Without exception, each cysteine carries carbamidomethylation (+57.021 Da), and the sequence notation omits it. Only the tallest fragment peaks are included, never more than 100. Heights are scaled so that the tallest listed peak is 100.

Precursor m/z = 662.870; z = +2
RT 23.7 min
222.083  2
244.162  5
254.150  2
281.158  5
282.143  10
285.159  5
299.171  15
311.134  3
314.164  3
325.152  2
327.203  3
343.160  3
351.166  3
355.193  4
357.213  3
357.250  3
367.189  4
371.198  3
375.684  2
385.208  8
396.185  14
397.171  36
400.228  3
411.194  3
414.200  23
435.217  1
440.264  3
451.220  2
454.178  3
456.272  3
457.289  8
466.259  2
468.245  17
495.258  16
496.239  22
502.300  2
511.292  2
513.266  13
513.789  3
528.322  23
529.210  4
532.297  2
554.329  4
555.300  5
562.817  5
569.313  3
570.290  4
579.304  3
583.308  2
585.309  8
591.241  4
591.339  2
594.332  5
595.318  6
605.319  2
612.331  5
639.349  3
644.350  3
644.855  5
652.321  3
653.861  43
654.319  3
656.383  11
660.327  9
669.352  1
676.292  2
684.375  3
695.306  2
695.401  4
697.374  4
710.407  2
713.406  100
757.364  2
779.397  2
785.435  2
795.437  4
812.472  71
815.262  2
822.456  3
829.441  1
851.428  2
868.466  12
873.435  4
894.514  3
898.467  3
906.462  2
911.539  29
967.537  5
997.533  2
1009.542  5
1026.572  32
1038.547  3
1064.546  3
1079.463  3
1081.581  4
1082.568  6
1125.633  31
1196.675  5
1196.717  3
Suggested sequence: QAVDVVGQAGRPK
Confidence: 0.99
PTMs: none | Chemical formula: C56H97N19O18 | Explained intensity: 75% | Backbone bonds with an ion: 10 of 12 | Precursor neutral mass: 1323.725 Da | Termini: one end was not made by the enzyme | Stretches of unproven order: G10-R11, P12-K13
Fragment assignments: y2 at 244.162, y4 at 457.289, y5 at 528.322, y6 at 656.383, y7 at 713.406, y7++ at 357.213, y8 at 812.472, y9 at 911.539, y9++ at 456.272, y10 at 1026.572, y10++ at 513.789, y11 at 1125.633, y12 at 1196.675, b3 at 299.171, b4 at 414.200, b5 at 513.266, b6 at 612.331, b7 at 669.352, b9 at 868.466, b11 at 1081.581, y4-NH3 at 440.264, y5-NH3 at 511.292, y6-NH3 at 639.349, y8-NH3 at 795.437, y9-NH3 at 894.514, y10-NH3 at 1009.542, b3-H2O at 281.158, b3-NH3 at 282.143, b4-H2O at 396.185, b4-NH3 at 397.171, b5-H2O at 495.258, b5-NH3 at 496.239, b6-H2O at 594.332, b6-NH3 at 595.318, b7-NH3 at 652.321, b8-H2O at 779.397, b9-NH3 at 851.428, b11-NH3 at 1064.546, parent-H2O++ at 653.861, internal AVDV at 385.208

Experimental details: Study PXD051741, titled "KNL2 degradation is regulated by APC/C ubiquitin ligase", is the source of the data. The sample derives from Arabidopsis thaliana. Experimental condition: extract: IgG bead affinity purification, in-gel tryptic digest. Protein digestion was performed with trypsin. What were the spectra measured on? maXis.